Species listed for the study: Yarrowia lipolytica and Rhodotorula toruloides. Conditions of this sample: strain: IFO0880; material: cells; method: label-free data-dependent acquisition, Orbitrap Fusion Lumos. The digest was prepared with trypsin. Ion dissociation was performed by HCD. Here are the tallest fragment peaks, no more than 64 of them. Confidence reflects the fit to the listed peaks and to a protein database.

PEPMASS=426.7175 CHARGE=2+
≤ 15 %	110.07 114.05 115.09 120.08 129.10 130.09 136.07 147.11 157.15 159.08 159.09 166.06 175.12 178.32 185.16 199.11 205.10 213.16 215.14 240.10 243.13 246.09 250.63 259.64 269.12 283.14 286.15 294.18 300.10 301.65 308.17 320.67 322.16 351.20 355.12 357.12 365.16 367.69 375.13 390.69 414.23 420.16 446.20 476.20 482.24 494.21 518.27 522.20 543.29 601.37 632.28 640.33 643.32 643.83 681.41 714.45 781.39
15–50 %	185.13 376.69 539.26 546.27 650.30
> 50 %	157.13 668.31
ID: AIEGMGFK
Est. probability: 99%
Formula: C38H61N9O11S | Theoretical neutral mass: 851.4211 Da | Error: -0.8 ppm | Share of listed intensity explained: 64% | Bond coverage: 7 of 7 | Neutral mass: 851.420 Da | Order taken from the database: none
Peak annotations: {"147.11": "y1", "294.18": "y2", "351.20": "y3", "482.24": "y4", "539.26": "y5", "668.31": "y6", "781.39": "y7", "185.13": "b2", "129.10": "y1-H2O", "130.09": "y1-NH3", "650.30": "y6-H2O", "157.13": "a2", "205.10": "internal GF", "215.14": "internal IE-CO", "243.13": "internal IE", "246.09": "internal GMG", "375.13": "internal EGMG", "120.08": "F immonium"}